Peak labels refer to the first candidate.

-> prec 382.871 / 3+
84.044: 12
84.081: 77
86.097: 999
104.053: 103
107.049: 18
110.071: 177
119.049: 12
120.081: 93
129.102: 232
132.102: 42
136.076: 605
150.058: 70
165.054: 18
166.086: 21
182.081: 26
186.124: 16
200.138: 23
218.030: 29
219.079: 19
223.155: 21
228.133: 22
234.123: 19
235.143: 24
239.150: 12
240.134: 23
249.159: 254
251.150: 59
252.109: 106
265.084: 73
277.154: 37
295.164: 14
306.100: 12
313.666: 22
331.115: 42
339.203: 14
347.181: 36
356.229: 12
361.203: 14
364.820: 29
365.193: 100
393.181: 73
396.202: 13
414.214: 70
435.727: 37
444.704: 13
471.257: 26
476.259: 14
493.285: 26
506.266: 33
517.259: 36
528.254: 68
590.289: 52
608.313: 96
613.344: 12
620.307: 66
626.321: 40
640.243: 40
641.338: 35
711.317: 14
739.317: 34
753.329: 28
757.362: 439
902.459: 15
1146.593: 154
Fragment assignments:
150.06  y1 +M
265.08  y2 +D
393.18  y3 +K
506.27  y4 +I
620.31  y5 +N
757.36  y6 +H
435.73  y7++ +I
517.26  y8++ +Y
277.15  b2 +IY
641.34  b5 +IHN
249.16  a2
613.34  a5
1146.59  p
200.14  internal-NI-CO
223.16  internal-IH-CO
228.13  internal-NI
251.15  internal-IH
252.11  internal-HN
356.23  internal-NIK
365.19  internal-IHN
414.21  internal-YIH
471.26  internal-NIKD
493.29  internal-HNIK
528.25  internal-YIHN
84.08  K-NH3 immonium
86.10  L/I immonium
104.05  M immonium
110.07  H immonium
136.08  Y immonium
First choice: IYIHNIKDM
ID confidence: secure, 99%
Formula: C52H83N13O14S
Cleavages seen: 8 of 8
Protein's organism: Homo sapiens
Residues the ladder does not order: none

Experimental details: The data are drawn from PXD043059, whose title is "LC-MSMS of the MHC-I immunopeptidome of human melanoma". Organism: Homo sapiens. Conditions of this sample: extract: MHC class I immunoprecipitated peptides. Sample preparation did not include digestion with a protease. The data come from orbitrap.